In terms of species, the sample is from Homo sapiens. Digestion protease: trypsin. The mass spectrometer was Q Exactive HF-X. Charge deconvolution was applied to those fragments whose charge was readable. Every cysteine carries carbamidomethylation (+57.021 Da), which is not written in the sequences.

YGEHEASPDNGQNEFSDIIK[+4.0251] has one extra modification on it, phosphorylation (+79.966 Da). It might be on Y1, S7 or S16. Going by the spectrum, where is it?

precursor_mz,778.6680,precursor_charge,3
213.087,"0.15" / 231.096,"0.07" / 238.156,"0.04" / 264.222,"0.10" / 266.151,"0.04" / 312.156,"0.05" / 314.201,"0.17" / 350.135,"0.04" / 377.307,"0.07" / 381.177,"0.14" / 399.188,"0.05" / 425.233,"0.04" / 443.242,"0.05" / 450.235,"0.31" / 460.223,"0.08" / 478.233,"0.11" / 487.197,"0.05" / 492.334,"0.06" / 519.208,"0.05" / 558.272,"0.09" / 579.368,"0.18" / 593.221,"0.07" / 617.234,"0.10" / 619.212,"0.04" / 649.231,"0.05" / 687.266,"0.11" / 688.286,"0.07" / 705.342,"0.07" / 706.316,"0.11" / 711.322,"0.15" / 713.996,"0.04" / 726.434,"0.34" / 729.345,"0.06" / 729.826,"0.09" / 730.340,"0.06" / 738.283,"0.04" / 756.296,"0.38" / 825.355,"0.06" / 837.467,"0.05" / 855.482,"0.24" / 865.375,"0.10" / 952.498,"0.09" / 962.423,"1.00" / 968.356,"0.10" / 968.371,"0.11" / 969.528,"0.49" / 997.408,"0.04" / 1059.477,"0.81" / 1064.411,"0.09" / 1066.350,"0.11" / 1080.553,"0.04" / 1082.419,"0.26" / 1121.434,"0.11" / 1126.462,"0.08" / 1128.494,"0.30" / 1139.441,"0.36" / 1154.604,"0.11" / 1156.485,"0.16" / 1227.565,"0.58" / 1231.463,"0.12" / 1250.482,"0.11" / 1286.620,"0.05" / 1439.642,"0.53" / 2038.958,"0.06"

The modification resides on S7; written in full, YGEHEAS[+79.9663]PDNGQNEFSDIIK[+4.0251]. For b(3)+ at 350.135, b(4)+ at 487.197 and b(6)+ at 687.266, S7 gives a match and placement on Y1 gives none. The evidence from y(6)+ at 726.434, y(7)+ at 855.482 and y(8)+ at 969.528 fits S7 and not S16.

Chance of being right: 0.99
Peak identities:
ion	m/z
y(8)+	969.528
b(7)-H3PO4+	756.296
b(11)-H3PO4+	1139.441
y(6)+	726.434
b(10)-H3PO4+	1082.419
y(7)+	855.482
y(5)+	579.368
y(10)+	1154.604
b(9)-H3PO4+	968.371
b(6)+	687.266
b(9)+	1066.350
y(2)+	264.222
y(8)-NH3+	952.498
y(3)+	377.307
y(4)+	492.334
b(4)+	487.197
y(7)-H2O+	837.467
y(9)-NH3+	1080.553
y(4)-NH3++	238.156
b(3)+	350.135
b(11)++	619.212